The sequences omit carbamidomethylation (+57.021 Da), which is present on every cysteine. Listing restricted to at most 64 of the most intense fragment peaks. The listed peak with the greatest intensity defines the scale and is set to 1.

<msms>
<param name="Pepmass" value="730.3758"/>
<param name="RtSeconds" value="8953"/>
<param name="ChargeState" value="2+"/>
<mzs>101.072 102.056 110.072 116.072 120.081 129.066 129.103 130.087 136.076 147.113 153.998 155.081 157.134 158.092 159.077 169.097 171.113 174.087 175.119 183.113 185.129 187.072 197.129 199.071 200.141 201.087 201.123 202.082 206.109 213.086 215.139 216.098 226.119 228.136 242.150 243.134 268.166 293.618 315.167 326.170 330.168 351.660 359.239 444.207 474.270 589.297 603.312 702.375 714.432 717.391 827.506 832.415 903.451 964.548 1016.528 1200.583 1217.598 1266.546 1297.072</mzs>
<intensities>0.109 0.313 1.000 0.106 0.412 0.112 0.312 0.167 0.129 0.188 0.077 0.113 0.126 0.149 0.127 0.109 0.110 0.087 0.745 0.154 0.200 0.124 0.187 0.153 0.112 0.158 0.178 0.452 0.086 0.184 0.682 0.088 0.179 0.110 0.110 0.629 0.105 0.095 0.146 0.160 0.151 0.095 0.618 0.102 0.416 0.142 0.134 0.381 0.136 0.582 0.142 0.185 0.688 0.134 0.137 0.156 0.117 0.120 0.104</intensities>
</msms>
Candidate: LESNIADKDDALR (confidence 99%)
Modified residues: none
Theoretical neutral mass: 1458.7314 Da
Protein's organism: Chlamydomonas reinhardtii
Neutral mass: 1458.737 Da
Specificity: one end was not made by the enzyme
Residues whose order the peaks leave open: L1-E2, A11-L12
Fragment annotation: 102.056 [Imm-E]; 157.134 [internal-IA-CO]; 158.092 [y(1)-NH3]; 159.077 [internal-AD-CO]; 174.087 [internal-SN-CO]; 175.119 [y(1)]; 185.129 [internal-IA]; 187.072 [internal-AD]; 200.141 [internal-NI-CO]; 202.082 [internal-SN]; 215.139 [a(2)]; 228.136 [internal-NI]; 243.134 [b(2)]; 315.167 [internal-SNI]; 330.168 [b(3)]; 359.239 [y(3)]; 444.207 [b(4)]; 474.270 [y(4)]; 589.297 [y(5)]; 717.391 [y(6)]; 832.415 [y(7)]; 903.451 [y(8)]; 1016.528 [y(9)]; 1200.583 [y(11)-NH3]; 1217.598 [y(11)]

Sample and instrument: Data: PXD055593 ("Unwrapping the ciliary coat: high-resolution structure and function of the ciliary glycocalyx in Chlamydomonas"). The sample under study is from Chlamydomonas reinhardtii. Conditions of this sample: strain: M32; genotype: wild type; material: isolated cilia. The protease used was trypsin. The fragmentation method was HCD, and the measurements were made on Q Exactive HF.